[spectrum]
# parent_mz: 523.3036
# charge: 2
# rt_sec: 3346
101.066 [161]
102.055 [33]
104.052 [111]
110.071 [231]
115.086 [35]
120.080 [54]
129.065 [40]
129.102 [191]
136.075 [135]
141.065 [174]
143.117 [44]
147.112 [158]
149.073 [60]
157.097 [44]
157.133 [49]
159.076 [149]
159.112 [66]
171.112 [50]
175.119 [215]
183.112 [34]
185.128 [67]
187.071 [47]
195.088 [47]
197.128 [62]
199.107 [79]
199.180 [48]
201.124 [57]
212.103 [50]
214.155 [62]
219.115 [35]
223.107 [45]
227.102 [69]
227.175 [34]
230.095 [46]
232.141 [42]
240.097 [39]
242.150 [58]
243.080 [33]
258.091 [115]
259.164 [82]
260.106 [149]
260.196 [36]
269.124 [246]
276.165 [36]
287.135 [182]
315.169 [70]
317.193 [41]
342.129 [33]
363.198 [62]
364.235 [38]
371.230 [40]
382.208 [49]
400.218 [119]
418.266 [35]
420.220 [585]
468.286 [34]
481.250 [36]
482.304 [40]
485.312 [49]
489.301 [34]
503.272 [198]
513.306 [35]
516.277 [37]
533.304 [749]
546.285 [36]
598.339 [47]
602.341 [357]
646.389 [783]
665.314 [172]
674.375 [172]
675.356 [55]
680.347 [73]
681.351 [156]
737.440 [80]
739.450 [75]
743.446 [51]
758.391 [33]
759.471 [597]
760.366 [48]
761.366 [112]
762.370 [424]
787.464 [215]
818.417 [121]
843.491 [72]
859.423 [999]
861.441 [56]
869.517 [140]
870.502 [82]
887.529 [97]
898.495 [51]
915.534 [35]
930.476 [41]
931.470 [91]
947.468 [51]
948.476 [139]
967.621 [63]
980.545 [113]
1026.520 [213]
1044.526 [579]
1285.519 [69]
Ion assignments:
175.12 y1 +R
276.17 y2 +T
363.20 y3 +S
420.22 y4 +G
533.30 y5 +I
646.39 y6 +L
759.47 y7 +L
887.53 y8 +Q
159.08 b2 +GT
287.14 b3 +Q
400.22 b4 +L
513.31 b5 +L
516.28 y5-NH3
371.23 y7-H2O²⁺
869.52 y8-H2O
870.50 y8-NH3
141.07 b2-H2O
269.12 b3-H2O
382.21 b4-H2O
Proposed sequence: GTQLLIGSTR (near certain, 99%)
Modifications: none
Molecular formula: C44H80N14O15
Precursor error: -0.1 ppm
Precursor neutral mass: 1044.593 Da
Residues the ladder does not order: G1-T2

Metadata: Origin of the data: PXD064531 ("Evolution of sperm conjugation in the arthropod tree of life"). Conditions of this sample: organism: Cuerna striata; material: spermatostyles (pooled from several males); extract: SDS-PAGE gel slice, in-gel tryptic digest; fraction: gel slice 2. Protein cleavage by trypsin. Mass spectrometer: Orbitrap Fusion Lumos.